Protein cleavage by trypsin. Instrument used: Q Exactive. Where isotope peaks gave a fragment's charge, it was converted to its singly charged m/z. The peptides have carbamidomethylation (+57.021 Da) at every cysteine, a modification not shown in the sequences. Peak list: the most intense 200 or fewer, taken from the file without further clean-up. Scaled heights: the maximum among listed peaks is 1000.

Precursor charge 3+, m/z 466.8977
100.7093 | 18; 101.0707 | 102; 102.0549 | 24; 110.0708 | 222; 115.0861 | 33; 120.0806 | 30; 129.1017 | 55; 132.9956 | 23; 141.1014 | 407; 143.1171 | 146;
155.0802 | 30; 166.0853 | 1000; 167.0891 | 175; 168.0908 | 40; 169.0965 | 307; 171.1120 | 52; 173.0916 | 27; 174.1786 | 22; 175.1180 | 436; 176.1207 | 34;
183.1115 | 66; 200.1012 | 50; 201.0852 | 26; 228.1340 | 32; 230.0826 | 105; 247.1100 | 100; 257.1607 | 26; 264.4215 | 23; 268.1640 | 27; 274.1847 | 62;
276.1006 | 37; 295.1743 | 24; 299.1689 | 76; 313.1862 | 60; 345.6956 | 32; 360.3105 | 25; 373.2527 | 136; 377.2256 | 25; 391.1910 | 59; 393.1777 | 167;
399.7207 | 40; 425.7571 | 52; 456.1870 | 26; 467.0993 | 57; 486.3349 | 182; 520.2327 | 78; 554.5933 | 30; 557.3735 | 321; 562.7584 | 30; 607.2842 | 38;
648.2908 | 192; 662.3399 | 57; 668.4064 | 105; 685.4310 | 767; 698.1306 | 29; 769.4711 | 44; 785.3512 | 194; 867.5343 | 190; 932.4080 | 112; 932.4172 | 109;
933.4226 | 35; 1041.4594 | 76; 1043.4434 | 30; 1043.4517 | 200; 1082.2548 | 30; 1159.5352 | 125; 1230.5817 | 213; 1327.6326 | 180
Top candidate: APAVQFHQETDR [0.99]
Mods: none; Molecular formula: C60H91N19O20; Mass error: +1.8 ppm; Cleavages seen: 9 of 11; Measured neutral mass: 1397.671 Da; Order not shown by the fragments: V4-Q5, T10-D11
Peak annotations: 175.1180 = y1; 141.1014 = a2; 169.0965 = b2; 110.0708 = Imm-H; 1230.5817 = y10; 1043.4517 = y8-NH3; 785.3512 = y6; 648.2908 = y5; 1327.6326 = y11; 393.1777 = y6^2; 1159.5352 = y9; 932.4172 = y7; 101.0707 = Imm-Q; 520.2327 = y4; 299.1689 = internal AVQ; 391.1910 = y3; 607.2842 = y10-NH3^2; 933.4226 = y7 isotope; 176.1207 = y1 isotope; 120.0806 = Imm-F; 268.1640 = internal PAV; 102.0549 = Imm-E